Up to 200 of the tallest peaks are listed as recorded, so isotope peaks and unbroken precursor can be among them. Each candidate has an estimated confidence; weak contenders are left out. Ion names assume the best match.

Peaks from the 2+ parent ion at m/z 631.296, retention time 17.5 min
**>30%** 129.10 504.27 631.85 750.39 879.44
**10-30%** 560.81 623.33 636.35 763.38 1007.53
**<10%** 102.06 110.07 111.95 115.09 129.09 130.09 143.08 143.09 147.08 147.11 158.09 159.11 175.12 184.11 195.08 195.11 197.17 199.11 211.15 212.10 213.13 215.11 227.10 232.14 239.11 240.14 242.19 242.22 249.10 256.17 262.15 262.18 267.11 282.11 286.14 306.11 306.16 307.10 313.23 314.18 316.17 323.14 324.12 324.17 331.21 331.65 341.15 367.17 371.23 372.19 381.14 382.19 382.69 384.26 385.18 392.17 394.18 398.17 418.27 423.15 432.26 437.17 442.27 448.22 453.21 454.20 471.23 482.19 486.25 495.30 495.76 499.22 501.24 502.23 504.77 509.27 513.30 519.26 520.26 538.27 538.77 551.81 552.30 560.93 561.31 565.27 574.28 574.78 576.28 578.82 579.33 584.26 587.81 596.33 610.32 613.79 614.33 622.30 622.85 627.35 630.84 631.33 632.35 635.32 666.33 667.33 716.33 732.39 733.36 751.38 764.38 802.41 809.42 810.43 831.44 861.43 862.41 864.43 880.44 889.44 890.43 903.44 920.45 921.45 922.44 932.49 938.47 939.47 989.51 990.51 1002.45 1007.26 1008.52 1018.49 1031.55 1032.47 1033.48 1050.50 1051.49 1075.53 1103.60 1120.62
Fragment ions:
mz,ion
175.12,y1 +R
262.15,y2 +S
448.22,y4 +AD
519.26,y5 +A
666.33,y6 +F
763.38,y7 +P
382.19,y7^2
864.43,y8 +T
921.45,y9 +G
1050.50,y10 +E
574.28,y11^2 +P
212.10,b2 +NP
341.15,b3 +E
398.17,b4 +G
499.22,b5 +T
158.09,y1-NH3
502.23,y5-NH3
903.44,y9-H2O
1032.47,y10-H2O
565.27,y11-H2O^2
195.08,b2-NH3
323.14,b3-H2O
324.12,b3-NH3
381.14,b4-NH3
482.19,b5-NH3
184.11,a2
471.23,a5
622.30,precursor-H2O^2
102.06,immonium E
382.69,y7^2 iso1
520.26,y5 iso1
574.78,y11^2 iso1
667.33,y6 iso1
764.38,y7 iso1
922.44,y9 iso1
1033.48,y10-H2O iso1
Sequence: NPEGTPFAADSR
Probability correct: 90%
Other possibilities: n/a
Modified residues: none; Molecular formula: C53H80N16O20; Matched intensity: 13%; Cleavages seen: 10 of 11; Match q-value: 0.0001; Protein: Glutamine synthetase (C3Y92_17390, A0A4P6HRP6); Measured neutral mass: 1260.577 Da; Order not fixed by the main ion series: A9-D10
Probably co-isolated: AALKENGFTVGR/2 at m/z 631.85, with b2 143.08, y2 232.14, b3 256.17, y3 331.21, b4 384.26, y4 432.26, b5 513.30, y6 636.35, y7 750.39, b8 831.44, y8 879.44, b9 932.49, y9 1007.53, y10 1120.62

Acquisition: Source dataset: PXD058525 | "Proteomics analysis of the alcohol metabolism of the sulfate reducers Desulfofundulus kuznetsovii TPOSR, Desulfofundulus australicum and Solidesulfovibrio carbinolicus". Sample conditions: material: cells; genotype: wild type; treatment: electron donor: methanol; dose: 20 mM; medium: sulfate basal medium with cobalt and vitamin B12; time: mid-exponential phase. The protein sample was treated with trypsin for digestion. The mass spectrometer used was Orbitrap Exploris 480, with HCD as the fragmentation method.